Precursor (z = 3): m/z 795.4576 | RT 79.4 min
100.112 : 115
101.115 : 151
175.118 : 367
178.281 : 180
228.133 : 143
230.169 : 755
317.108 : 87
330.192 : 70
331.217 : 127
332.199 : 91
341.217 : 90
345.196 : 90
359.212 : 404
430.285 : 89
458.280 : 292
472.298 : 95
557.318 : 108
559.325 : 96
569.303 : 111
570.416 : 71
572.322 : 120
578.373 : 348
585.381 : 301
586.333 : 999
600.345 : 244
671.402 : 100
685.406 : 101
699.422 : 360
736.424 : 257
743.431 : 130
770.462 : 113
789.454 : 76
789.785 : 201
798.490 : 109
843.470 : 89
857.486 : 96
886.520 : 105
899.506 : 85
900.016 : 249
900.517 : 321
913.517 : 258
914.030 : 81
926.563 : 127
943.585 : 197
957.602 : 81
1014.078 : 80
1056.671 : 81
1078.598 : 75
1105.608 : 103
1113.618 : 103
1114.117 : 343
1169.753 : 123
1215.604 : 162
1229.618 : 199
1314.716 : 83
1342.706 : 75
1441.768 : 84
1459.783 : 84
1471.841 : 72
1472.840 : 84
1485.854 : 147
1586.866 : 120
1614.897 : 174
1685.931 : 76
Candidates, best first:
1) [TMT6plex]-EVQLAESGGELVK[TMT6plex]PGGSLR [leaning, 75%]
2) anything else [doubtful, 25%]
Measured neutral mass: 2383.351 Da
Peak labels: b3 = 586.33, tag ion = 230.17, b1 = 359.21, y1 = 175.12, b4 = 699.42, y9²⁺ = 578.37, b13²⁺+i = 900.52, b2 = 458.28, b13²⁺ = 900.02, y16³⁺ = 600.35, prec-NH3³⁺ = 789.79, b10 = 1229.62, y7 = 943.59, y14 = 1614.90, y13 = 1485.85, int VQ = 228.13, y13²⁺ = 743.43, a1 = 331.22, y7-NH3 = 926.56, b5 = 770.46, y11²⁺ = 671.40, y7²⁺ = 472.30, int VQL = 341.22, y15²⁺ = 843.47, a2 = 430.29, b6 = 899.51, b12 = 1441.77, prec-H2O³⁺ = 789.45, y15 = 1685.93, b11 = 1342.71, int LVK[TMT6plex] = 570.42

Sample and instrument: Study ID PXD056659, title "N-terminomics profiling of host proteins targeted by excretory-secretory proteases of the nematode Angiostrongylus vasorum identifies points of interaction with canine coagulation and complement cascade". Organisms in this study: Canis lupus familiaris and Angiostrongylus vasorum. Experimental condition: material: plasma (citrate); health: healthy; tmt channels: Angiostrongylus vasorum ESP-treated and PBS control, 5 dogs each; extract: post-polymer N-terminal peptides (TAILS). Protease for the digest: trypsin. Fragmentation by HCD; spectra measured on Orbitrap Fusion Lumos.